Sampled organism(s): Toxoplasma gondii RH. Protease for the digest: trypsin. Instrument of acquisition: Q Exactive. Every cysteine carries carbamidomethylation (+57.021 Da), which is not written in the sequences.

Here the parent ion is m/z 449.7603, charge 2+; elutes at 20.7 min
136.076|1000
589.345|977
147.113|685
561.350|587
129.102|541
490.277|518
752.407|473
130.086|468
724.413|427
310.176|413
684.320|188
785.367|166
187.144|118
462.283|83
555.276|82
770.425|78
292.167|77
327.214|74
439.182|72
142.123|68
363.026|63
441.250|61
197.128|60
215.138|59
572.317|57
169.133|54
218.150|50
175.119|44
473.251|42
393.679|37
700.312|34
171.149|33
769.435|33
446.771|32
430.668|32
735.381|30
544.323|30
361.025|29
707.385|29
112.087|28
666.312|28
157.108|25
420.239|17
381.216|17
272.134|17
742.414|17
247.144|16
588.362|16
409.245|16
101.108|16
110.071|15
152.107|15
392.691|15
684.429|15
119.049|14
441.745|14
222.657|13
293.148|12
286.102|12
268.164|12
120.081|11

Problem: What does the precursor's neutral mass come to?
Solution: 897.506 Da, i.e. (m/z − 1.00728) × 2.

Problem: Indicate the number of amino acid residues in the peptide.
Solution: The peptide is 7 residues long.

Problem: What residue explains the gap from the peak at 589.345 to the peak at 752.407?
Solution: The two peaks differ by 163.062; this matches tyrosine (Y), residue mass 163.063.

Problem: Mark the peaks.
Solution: imm(K) (101.11), imm(R-17) (112.09), y(1)-18 (129.10), y(1)-17 (130.09), imm(Y) (136.08), y(1) (147.11), y(2)-18 (292.17), y(2)-17 (293.15), y(2) (310.18), b(3) (327.21), y(3) (409.25), p-17^2 (441.25), a(4) (462.28), b(4)-17 (473.25), b(4) (490.28), y(4)-17 (555.28), a(5) (561.35), b(5) (589.35), a(6) (724.41), b(6)-17 (735.38), y(6) (742.41), b(6) (752.41)

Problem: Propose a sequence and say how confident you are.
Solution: RVAYVYK (0.99)

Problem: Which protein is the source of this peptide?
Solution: 60s ribosomal protein L33-A, putative (BN1205_002620, B9PR43), residues 53 to 59.

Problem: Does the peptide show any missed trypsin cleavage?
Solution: Yes: after R1 (1 in all).

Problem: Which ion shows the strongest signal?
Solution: Peak at m/z 136.076, assigned imm(Y): the immonium ion of tyrosine.